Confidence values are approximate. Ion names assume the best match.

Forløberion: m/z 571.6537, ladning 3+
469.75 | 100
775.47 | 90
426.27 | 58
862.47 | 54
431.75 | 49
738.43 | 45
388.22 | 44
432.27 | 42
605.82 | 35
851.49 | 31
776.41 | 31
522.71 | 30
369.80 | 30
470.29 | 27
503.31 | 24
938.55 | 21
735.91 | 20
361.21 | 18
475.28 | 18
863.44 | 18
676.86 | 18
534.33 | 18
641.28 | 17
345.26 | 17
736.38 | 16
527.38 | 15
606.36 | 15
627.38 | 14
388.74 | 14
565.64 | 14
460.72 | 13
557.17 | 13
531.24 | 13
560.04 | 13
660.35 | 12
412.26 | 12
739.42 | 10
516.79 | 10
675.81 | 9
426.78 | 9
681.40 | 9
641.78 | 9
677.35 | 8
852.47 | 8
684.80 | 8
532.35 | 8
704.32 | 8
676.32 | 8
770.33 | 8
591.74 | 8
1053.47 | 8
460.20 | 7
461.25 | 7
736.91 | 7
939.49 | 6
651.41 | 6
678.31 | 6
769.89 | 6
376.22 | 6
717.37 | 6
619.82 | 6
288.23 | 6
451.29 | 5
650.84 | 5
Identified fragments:
- 361.21: y2
- 460.20: y3
- 531.24: y4
- 775.47: y6
- 388.22: y6^2
- 862.47: y7
- 431.75: y7^2
- 516.79: y9^2
- 534.33: b2
- 681.40: b3
- 738.43: b4
- 851.49: b5
- 426.27: b5^2
- 938.55: b6
- 469.75: b6^2
- 627.38: b9^2
- 676.86: b10^2
- 769.89: b11^2
- 660.35: y5-18
- 565.64: parent-18^3
- 739.42: b4 iso1
- 776.41: y6 iso1
- 852.47: b5 iso1
- 863.44: y7 iso1
- 939.49: b6 iso1
Proposed peptide: [+304.2071]-TQFGISPFAVWR
Confidence: confident, 99%
PTMs: a TMTpro tag on the N-terminus; Precursor error: +1.3 ppm; Explained intensity: 57%; Backbone bonds with an ion: 9 of 11; From protein: Glycoside hydrolase (KY5_1385c, A0A291Q4G2); Location: 258-269; Protein's organism: Streptomyces formicae; Measured neutral mass: 1711.939 Da; Order not fixed by the main ion series: T1-Q2, P7-F8

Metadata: Taxonomy: Streptomyces formicae. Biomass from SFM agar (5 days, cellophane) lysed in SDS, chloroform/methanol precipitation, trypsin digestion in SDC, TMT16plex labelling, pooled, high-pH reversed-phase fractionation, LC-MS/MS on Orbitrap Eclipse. The peptides result from digestion with trypsin. Mass spectrometer: Orbitrap Eclipse. Fragmentation method: CID. Fragment masses are of low resolution, good to about 0.5 m/z.